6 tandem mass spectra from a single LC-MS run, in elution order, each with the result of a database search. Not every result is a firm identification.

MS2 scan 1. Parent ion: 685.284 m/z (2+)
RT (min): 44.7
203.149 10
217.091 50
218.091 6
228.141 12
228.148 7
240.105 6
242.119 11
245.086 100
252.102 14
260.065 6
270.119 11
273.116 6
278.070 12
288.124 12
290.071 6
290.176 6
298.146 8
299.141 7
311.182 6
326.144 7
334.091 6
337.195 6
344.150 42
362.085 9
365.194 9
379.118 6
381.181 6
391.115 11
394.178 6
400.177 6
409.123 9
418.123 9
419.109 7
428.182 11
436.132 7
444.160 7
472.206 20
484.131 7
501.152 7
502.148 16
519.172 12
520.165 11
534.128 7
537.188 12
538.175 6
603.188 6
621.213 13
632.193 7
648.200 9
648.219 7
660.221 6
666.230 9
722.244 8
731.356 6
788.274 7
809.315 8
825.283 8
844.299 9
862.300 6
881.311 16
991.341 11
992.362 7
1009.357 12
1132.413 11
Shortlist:
- DEVQC[+45.9877]TGTEASLA (prob. 0.90)
Ions assigned:
- 290.176: y3
- 326.144: b3-H2O
- 344.150: b3
- 472.206: b4
- 603.188: b5-H2O
- 621.213: b5
- 722.244: b6
- 731.356: y8-H2O
- 862.300: b8-H2O
- 991.341: b9-H2O
- 992.362: b9-NH3
- 1009.357: b9

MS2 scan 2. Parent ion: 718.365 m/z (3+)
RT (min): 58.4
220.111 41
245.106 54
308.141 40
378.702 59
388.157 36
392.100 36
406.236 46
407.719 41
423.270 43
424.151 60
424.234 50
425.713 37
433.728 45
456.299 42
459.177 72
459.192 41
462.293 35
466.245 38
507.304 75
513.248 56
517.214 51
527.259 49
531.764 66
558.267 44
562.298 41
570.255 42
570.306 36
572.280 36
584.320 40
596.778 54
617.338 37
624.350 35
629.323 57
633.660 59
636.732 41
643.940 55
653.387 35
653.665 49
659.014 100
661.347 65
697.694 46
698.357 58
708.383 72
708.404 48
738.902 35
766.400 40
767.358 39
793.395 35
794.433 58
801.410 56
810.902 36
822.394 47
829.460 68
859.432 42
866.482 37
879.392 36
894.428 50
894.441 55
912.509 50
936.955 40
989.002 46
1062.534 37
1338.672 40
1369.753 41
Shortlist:
- [+42.0106]-SSGNAKIGHPAPNFKATAVM[+15.9949]P (prob. 0.60)
- something unlisted (prob. 0.40)
Ions assigned:
- 459.177: b5
- 531.764: b11^2
- 570.255: b6-NH3
- 766.400: b15-NH3^2
- 801.410: b16-H2O^2
- 894.441: b9
- 1062.534: b11

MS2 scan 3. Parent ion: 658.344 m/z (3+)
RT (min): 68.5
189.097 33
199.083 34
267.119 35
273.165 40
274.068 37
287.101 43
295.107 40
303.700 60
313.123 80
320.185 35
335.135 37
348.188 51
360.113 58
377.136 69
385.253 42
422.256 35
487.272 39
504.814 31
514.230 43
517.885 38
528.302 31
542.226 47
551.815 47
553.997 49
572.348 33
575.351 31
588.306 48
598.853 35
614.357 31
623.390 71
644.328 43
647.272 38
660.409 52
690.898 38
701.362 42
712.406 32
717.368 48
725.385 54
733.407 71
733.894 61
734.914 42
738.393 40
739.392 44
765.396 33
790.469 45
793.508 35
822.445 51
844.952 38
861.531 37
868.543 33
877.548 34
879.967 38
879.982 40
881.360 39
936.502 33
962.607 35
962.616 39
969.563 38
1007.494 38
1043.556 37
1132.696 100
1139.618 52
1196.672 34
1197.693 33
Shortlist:
- DTNLC[+45.9877]AIHAKRVTIM[+15.9949]PK (prob. 0.60)
- something unlisted (prob. 0.40)
Ions assigned:
- 588.306: y5-NH3
- 598.853: y10^2
- 690.898: y12^2
- 733.407: y13-CH4SO^2
- 765.396: y13^2
- 1132.696: y10-CH4SO
- 1196.672: y10

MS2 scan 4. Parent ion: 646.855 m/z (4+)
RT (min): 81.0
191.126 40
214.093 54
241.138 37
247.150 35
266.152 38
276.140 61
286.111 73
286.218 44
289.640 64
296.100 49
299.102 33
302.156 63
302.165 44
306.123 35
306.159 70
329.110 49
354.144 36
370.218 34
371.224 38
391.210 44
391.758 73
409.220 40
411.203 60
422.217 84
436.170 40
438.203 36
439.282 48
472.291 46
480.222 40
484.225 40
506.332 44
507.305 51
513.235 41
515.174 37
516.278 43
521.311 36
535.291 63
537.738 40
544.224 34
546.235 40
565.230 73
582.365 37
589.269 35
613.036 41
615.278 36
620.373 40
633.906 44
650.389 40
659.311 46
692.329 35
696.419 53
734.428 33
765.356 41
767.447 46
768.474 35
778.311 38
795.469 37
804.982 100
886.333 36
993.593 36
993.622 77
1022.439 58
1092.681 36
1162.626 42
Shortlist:
- DGSLNTANGFPVFATVILANHVAKK (prob. 0.90)
Ions assigned:
- 582.365: y5
- 659.311: b7
- 696.419: y6
- 767.447: y7
- 795.469: y15-H2O^2
- 993.622: y9
- 1092.681: y10

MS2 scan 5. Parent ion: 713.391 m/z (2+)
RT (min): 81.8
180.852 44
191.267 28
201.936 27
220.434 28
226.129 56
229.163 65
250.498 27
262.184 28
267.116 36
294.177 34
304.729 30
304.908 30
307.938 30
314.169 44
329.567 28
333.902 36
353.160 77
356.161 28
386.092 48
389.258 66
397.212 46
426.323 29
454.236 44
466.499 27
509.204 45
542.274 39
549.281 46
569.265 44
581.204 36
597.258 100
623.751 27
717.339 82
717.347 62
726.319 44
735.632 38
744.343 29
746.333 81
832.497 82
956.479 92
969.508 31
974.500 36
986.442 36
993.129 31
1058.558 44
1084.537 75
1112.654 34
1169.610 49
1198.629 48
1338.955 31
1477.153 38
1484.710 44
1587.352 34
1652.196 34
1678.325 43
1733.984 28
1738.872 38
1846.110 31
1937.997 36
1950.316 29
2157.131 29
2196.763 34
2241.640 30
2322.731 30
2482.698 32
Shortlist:
- DSTVHGFLVQLPL (prob. 0.85)
- something unlisted (prob. 0.15)
Ions assigned:
- 569.265: a6
- 597.258: b6
- 726.319: b7-H2O
- 744.343: b7
- 956.479: b9
- 1084.537: b10

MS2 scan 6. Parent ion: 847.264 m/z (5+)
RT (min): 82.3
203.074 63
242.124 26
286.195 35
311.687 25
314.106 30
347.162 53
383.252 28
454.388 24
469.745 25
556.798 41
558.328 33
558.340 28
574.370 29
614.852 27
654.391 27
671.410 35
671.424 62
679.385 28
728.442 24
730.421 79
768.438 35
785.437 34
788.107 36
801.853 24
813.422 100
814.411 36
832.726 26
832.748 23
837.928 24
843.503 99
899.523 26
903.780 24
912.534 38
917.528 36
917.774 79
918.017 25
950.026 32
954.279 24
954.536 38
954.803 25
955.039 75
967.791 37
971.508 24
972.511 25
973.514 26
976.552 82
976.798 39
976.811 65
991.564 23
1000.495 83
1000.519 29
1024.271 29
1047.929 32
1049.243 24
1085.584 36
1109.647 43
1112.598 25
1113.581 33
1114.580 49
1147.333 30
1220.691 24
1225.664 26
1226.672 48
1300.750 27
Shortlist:
- DDTSFGGNLGKAVFQAKKRVLEPFGLVEEGAKTAPTGKRI (prob. 0.60)
- something unlisted (prob. 0.40)
Ions assigned:
- 574.370: y5
- 614.852: y12^2
- 654.391: y6-NH3
- 671.424: y6
- 679.385: y13^2
- 785.437: y15^2
- 843.503: y8

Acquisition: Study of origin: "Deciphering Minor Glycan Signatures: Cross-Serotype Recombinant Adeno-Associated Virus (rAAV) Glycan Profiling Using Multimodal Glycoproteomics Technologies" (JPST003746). Conditions of this sample: organism: adeno-associated virus (recombinant vector); strain: AAV serotype 5; material: purified recombinant AAV vector preparation. The enzyme used for digestion was Asp-N. Data were collected on timsTOF fleX MALDI-2.